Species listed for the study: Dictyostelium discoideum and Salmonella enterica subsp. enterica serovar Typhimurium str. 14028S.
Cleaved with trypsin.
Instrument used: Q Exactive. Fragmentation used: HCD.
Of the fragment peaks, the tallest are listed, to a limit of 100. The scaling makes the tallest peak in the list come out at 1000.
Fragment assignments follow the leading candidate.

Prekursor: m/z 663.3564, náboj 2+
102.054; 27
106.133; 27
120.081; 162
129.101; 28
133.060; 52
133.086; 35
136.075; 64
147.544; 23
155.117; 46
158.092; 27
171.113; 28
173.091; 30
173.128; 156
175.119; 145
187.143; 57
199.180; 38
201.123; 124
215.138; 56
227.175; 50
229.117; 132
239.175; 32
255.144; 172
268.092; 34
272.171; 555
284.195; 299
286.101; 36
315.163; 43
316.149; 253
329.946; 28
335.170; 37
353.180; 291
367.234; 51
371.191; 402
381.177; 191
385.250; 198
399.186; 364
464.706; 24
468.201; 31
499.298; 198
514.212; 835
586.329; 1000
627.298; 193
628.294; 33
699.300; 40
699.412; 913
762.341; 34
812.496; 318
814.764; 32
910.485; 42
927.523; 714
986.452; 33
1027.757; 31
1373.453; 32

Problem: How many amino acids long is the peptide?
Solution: Its length is 12 residues.

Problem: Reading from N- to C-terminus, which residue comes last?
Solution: Residue: arginine (R).

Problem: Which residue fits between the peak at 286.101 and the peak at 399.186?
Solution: Between the peaks lies a gap of 113.085, matching leucine or isoleucine (L/I), for which the residue mass is 113.084.

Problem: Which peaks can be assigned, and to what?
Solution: 175.12 = y1, 272.17 = y2, 499.30 = y4, 586.33 = y5, 699.41 = y6, 812.50 = y7, 927.52 = y8, 286.10 = b3, 399.19 = b4, 514.21 = b5, 627.30 = b6, 158.09 = y1-NH3, 255.14 = y2-NH3, 268.09 = b3-H2O, 381.18 = b4-H2O, 371.19 = a4, 173.13 = int(SI-CO), 199.18 = int(LL-CO), 201.12 = int(SI), 227.18 = int(LL), 229.12 = int(ID), 315.16 = int(LSN), 316.15 = int(SID)

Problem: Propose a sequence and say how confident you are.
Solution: {"(pyro)-QSSIDLLSNLPR": 0.99}

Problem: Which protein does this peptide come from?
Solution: Uncharacterized protein (DG1040, Q75JL4, Dictyostelium discoideum), residues 1475 to 1486.

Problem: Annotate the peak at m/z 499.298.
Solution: The ion at m/z 499.298 is y4, corresponding to the last 4 residues (NLPR), charge 1+.